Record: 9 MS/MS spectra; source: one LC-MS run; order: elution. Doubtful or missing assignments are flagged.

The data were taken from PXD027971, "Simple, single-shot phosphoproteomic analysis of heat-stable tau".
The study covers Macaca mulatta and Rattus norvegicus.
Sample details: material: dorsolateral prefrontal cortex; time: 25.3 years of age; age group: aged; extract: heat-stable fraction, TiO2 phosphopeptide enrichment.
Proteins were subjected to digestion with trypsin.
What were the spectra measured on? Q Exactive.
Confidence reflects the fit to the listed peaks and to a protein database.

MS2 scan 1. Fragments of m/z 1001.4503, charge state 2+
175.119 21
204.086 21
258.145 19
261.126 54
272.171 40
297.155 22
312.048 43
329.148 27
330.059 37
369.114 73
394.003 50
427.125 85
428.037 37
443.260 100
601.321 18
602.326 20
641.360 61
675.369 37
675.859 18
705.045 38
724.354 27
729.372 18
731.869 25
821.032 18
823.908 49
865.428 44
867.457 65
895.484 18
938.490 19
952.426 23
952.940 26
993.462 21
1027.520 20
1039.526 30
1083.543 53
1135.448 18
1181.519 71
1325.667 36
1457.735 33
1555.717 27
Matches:
#1 SST(ph)PSHGQTTAPEPTPAQK (0.80)
#2 S(ph)STPSHGQTTAPEPTPAQK (0.10)
The fragments leave the site open.
Protein's organism: Macaca mulatta
Measured neutral mass: 2000.886 Da
Assignments for the leading candidate:
* 443.260 = y_4
* 641.360 = y_6 +PT
* 867.457 = y_8 +PE
* 938.490 = y_9 +A
* 1325.667 = y_13
* 731.869 = y_14^2+ +H
* 823.908 = y_16^2+ +PS
* 1135.448 = b_11
* 258.145 = y_2-17
* 865.428 = y_17-98^2+
* 297.155 = PAQ internal

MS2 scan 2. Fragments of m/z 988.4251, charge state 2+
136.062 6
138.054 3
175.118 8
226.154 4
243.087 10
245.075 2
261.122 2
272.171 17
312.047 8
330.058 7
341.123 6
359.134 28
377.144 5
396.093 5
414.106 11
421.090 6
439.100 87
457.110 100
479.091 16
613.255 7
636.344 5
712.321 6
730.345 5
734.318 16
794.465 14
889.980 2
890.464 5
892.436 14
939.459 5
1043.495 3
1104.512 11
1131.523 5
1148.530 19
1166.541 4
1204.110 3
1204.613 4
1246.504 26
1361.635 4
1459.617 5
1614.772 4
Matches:
#1 SSEGGVGGVPGGGDEPPTS(ph)PR (0.85)
#2 SSEGGVGGVPGGGDEPPT(ph)SPR (0.05)
The fragments leave the site open.
PTMs: phosphorylation on S19
Formula: C77H123N24O35P
Precursor error: +1.8 ppm
Intensity explained: 23%
Protein's organism: Macaca mulatta
Measured neutral mass: 1974.836 Da
Assignments for the leading candidate:
* 175.118 = y_1 +R
* 272.171 = y_2 +P
* 734.318 = y_6
* 1246.504 = y_12
* 1459.617 = y_15 +GGV
* 636.344 = y_6-98
* 1148.530 = y_12-98
* 1361.635 = y_15-98
* 613.255 = b_8-18
* 712.321 = b_9-18

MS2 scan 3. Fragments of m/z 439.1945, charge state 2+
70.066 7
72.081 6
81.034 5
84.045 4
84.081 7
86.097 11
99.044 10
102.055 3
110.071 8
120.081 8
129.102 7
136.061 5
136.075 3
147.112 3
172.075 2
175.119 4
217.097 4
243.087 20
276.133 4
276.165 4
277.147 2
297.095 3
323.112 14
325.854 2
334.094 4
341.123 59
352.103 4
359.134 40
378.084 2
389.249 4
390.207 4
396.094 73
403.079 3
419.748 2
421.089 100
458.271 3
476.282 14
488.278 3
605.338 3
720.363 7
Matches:
#1 SS(ph)FSITR (0.50)
#2 S(ph)SFSITR (0.40)
The fragments leave the site open.
Measured neutral mass: 876.374 Da
Assignments for the leading candidate:
* 175.119 = y_1 +R
* 276.165 = y_2 +T
* 389.249 = y_3 +I
* 476.282 = y_4 +S
* 458.271 = y_4-18
* 605.338 = y_5-18
* 390.207 = prec-98^2+
* 86.097 = Imm-L/I
* 120.081 = Imm-F

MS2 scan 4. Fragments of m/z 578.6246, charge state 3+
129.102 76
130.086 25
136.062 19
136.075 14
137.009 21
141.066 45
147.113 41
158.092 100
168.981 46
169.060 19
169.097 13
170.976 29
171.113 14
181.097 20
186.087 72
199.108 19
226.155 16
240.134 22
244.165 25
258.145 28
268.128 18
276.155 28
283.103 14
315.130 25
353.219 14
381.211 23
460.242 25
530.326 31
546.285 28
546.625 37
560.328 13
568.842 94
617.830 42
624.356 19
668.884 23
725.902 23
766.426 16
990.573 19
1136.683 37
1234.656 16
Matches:
#1 NANAEPAVQRT(ph)LLEK (0.90)
PTMs: phosphorylation on T11
Formula: C70H121N22O27P
Precursor error: +0.6 ppm
Intensity explained: 57%
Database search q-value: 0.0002
Protein's organism: Macaca mulatta
Measured neutral mass: 1732.852 Da
Assignments:
* 147.113 = y_1 +K
* 276.155 = y_2 +E
* 1234.656 = y_10
* 617.830 = y_10^2+
* 186.087 = b_2 +NA
* 129.102 = y_1-18
* 130.086 = y_1-17
* 258.145 = y_2-18
* 1136.683 = y_10-98
* 568.842 = y_10-98^2+
* 668.884 = y_12-98^2+
* 725.902 = y_13-98^2+
* 169.060 = b_2-17
* 283.103 = b_3-17
* 158.092 = a_2
* 169.097 = PA internal
* 171.113 = AV internal
* 315.130 = NAE internal

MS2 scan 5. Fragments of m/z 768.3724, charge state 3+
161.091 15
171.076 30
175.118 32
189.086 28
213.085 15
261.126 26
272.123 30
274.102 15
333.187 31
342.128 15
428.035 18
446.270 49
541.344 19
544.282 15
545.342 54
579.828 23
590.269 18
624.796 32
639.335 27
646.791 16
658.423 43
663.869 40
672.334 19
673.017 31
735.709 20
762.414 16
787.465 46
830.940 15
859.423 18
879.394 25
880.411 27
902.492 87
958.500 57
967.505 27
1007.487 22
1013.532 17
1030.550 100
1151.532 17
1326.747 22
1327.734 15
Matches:
#1 TSTPTGHGAS(ph)PAKQDELVISAR (0.99)
PTMs: phosphorylation on S10
Formula: C93H156N29O37P
Precursor error: -0.0 ppm
Intensity explained: 67%
Measured neutral mass: 2302.095 Da
Assignments:
* 175.118 = y_1 +R
* 333.187 = y_3 +SA
* 446.270 = y_4 +I
* 545.342 = y_5 +V
* 658.423 = y_6 +L
* 787.465 = y_7 +E
* 902.492 = y_8 +D
* 1030.550 = y_9 +Q
* 579.828 = y_10^2+ +K
* 663.869 = y_12^2+ +PA
* 1007.487 = y_19^2+
* 189.086 = b_2 +TS
* 1013.532 = y_9-17
* 762.414 = y_15-98^2+
* 830.940 = y_16-98^2+
* 958.500 = y_19-98^2+
* 171.076 = b_2-18
* 272.123 = b_3-18
* 879.394 = b_10-98
* 161.091 = a_2
* 735.709 = prec-98^3+

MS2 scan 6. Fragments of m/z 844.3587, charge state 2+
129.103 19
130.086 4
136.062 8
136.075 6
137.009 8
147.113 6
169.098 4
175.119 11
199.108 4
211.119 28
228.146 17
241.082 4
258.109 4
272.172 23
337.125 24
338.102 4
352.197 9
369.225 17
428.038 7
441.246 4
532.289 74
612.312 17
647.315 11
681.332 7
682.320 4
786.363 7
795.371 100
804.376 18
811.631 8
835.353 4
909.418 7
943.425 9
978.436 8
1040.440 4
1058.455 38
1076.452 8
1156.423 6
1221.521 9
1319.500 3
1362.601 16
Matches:
#1 ARPATDS(ph)FDDYPPR (0.99)
PTMs: phosphorylation on S7
Formula: C70H103N20O27P
Precursor error: -0.6 ppm
Intensity explained: 74%
Measured neutral mass: 1686.703 Da
Assignments:
* 175.119 = y_1 +R
* 272.172 = y_2 +P
* 369.225 = y_3 +P
* 532.289 = y_4 +Y
* 647.315 = y_5 +D
* 909.418 = y_7 +FD
* 228.146 = b_2 +AR
* 612.312 = b_6
* 1156.423 = b_10
* 1319.500 = b_11 +Y
* 352.197 = y_3-17
* 978.436 = y_8-98
* 1362.601 = y_12-98
* 211.119 = b_2-17
* 681.332 = b_7-98
* 943.425 = b_9-98
* 1058.455 = b_10-98
* 1221.521 = b_11-98
* 795.371 = prec-98^2+
* 835.353 = prec-18^2+
* 169.098 = PA internal
* 136.075 = Imm-Y

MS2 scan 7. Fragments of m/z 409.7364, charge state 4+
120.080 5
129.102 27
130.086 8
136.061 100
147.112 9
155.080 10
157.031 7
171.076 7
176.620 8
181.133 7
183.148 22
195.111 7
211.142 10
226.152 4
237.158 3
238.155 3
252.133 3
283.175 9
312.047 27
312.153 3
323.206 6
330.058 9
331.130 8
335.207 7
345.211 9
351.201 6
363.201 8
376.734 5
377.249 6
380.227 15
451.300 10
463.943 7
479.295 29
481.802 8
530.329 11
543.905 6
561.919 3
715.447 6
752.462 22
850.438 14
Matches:
#1 KGPPVPPLPKVT(ph)PTK (0.98)
PTMs: phosphorylation on T12
Formula: C74H127N18O21P
Precursor error: +0.3 ppm
Intensity explained: 40%
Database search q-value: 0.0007
Measured neutral mass: 1634.916 Da
Assignments:
* 147.112 = y_1 +K
* 345.211 = y_3 +PT
* 850.438 = y_7
* 283.175 = b_3 +KGP
* 380.227 = b_4 +P
* 479.295 = b_5 +V
* 129.102 = y_1-18
* 130.086 = y_1-17
* 752.462 = y_7-98
* 376.734 = y_7-98^2+
* 481.802 = y_9-98^2+
* 530.329 = y_10-98^2+
* 363.201 = b_4-17
* 451.300 = a_5
* 252.133 = GPP internal
* 351.201 = GPPV internal

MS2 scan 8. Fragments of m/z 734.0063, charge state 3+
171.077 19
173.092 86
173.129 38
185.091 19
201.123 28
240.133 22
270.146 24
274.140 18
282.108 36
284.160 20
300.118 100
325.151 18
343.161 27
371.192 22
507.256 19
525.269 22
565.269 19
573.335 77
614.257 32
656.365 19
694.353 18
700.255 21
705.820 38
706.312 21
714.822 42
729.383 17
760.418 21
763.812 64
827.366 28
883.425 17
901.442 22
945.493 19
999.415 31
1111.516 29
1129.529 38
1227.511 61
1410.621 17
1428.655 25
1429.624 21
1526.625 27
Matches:
#1 TATSLSLPSDPMGDSS(ph)PGSGKK (0.80)
#2 TATSLSLPSDPMGDS(ph)SPGSGKK (0.10)
The fragments leave the site open.
Measured neutral mass: 2198.997 Da
Assignments for the leading candidate:
* 573.335 = y_6
* 827.366 = y_8 +SS(ph)
* 999.415 = y_10 +GD
* 1227.511 = y_12 +PM
* 614.257 = y_12^2+
* 1526.625 = y_15 +PSD
* 763.812 = y_15^2+
* 173.092 = b_2 +TA
* 274.140 = b_3 +T
* 729.383 = y_8-98
* 901.442 = y_10-98
* 1129.529 = y_12-98
* 565.269 = y_12-98^2+
* 1428.655 = y_15-98
* 714.822 = y_15-98^2+
* 343.161 = b_4-18
* 656.365 = b_7-18
* 173.129 = SL-28 internal
* 185.091 = PS internal
* 201.123 = SL internal
* 282.108 = PSD-18 internal
* 300.118 = PSD internal

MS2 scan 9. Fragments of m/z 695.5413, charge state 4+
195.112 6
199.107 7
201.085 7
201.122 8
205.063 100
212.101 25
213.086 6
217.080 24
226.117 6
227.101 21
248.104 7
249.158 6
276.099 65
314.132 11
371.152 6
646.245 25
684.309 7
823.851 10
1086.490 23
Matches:
#1 M(ox)GAPESGLAEYLFDKHTLGDS(ph)DNES (0.20)
#2 M(ox)GAPESGLAEYLFDKHTLGDSDNES(ph) (0.20)
#3 M(ox)GAPESGLAEYLFDKHT(ph)LGDSDNES (0.10)
The fragments leave the site open.
Measured neutral mass: 2778.136 Da
Assignments for the leading candidate:
* 205.063 = b_2 +M(ox)G
* 276.099 = b_3 +A
* 646.245 = b_7
* 217.080 = y_2-18
* 212.101 = b_3-64
* 248.104 = a_3
* 199.107 = PE-28 internal
* 201.085 = AE internal
* 226.117 = GAP internal
* 227.101 = PE internal
* 314.132 = PES internal